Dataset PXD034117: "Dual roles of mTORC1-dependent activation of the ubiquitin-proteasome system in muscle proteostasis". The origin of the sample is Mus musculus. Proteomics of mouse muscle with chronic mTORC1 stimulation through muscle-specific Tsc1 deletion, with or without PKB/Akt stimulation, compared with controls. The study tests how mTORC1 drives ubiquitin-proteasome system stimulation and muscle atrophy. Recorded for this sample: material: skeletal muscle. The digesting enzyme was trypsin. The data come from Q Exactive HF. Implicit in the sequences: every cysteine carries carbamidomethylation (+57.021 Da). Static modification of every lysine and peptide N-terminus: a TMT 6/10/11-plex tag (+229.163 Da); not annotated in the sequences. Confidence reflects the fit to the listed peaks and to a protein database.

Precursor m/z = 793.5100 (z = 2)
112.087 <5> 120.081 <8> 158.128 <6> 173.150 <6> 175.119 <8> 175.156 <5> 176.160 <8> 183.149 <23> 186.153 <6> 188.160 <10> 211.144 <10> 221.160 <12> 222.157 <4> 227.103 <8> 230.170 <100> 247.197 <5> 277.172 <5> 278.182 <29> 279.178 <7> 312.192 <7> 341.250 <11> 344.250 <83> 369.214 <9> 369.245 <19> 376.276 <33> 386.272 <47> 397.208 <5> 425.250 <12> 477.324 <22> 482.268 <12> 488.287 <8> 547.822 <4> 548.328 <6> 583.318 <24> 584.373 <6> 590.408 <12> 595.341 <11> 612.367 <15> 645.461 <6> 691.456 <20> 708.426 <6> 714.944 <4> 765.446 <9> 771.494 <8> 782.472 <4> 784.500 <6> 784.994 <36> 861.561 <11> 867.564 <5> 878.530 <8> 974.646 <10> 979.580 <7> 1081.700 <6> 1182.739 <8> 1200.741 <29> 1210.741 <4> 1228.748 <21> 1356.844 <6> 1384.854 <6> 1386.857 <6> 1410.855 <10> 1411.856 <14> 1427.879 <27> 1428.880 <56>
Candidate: RPELGITLTK, probability 99%
Molecular formula: C66[13C]8H130N16[15N]2O19
Calculated monoisotopic mass: 1584.9969 Da
Taxon: Mus musculus
Neutral mass: 1585.005 Da
Stretches of unproven order: P2-E3
Matched peaks: 112.09 is imm R-NH3 | 230.17 is tag ion | 376.28 is y1+ | 386.27 is b1+ | 397.21 is int(PELG) | 477.32 is y2+ | 584.37 is a3+ | 590.41 is y3+ | 595.34 is b3-NH3+ | 612.37 is b3+ | 691.46 is y4+ | 708.43 is b4-NH3+ | 765.45 is b5-NH3+ | 782.47 is b5+ | 784.50 is precursor-H2O++ | 784.99 is precursor-NH3++ | 861.56 is y6+ | 878.53 is b6-NH3+ | 974.65 is y7+ | 979.58 is b7-NH3+ | 1182.74 is y9-H2O+ | 1200.74 is y9+ | 1210.74 is b9+